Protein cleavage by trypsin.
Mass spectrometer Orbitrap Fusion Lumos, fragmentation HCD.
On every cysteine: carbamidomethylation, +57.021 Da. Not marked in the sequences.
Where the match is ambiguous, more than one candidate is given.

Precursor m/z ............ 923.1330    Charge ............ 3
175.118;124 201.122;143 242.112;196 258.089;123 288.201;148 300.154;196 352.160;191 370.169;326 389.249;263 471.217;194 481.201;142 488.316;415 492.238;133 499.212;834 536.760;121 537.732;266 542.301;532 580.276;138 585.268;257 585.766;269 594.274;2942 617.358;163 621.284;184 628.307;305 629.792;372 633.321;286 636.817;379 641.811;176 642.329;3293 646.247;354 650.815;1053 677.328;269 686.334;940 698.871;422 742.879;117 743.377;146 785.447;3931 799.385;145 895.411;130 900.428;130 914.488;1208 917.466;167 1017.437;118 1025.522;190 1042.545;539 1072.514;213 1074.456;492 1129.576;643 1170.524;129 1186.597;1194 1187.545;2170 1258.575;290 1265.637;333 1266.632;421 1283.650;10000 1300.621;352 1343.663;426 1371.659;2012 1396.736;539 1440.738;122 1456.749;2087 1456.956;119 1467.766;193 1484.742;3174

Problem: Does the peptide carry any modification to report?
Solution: No modifications to list.

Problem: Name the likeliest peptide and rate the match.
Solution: LGNTRPCTTADLALPGSQEPAEVTLR 0.99

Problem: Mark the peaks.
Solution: 175.118 y1, 201.122 int. VT, 242.112 int. PGS, 258.089 int. PC, 288.201 y2, 300.154 int. ADL, 370.169 int. PGSQ, 389.249 y3, 488.316 y4, 492.238 b9-18^2, 499.212 int. PGSQE, 536.760 b10^2, 542.301 b5, 585.268 b11-18^2, 585.766 b11-18^2 isotope, 594.274 b11^2, 617.358 y5, 633.321 y12-18^2, 641.811 b12-18^2, 642.329 y12^2, 646.247 int. PCTTAD, 650.815 b12^2, 677.328 b13-18^2, 686.334 b13^2, 698.871 y13^2, 742.879 b14^2, 743.377 b14^2 isotope, 785.447 y7, 799.385 b7, 900.428 b8, 914.488 y8, 917.466 precursor-17^3, 1025.522 y9-17, 1042.545 y9, 1072.514 b10, 1129.576 y10, 1186.597 y11, 1187.545 b11, 1265.637 y12-18, 1266.632 y12-17, 1283.650 y12, 1300.621 b12, 1343.663 a13, 1371.659 b13, 1396.736 y13, 1456.749 a14, 1467.766 y14, 1484.742 b14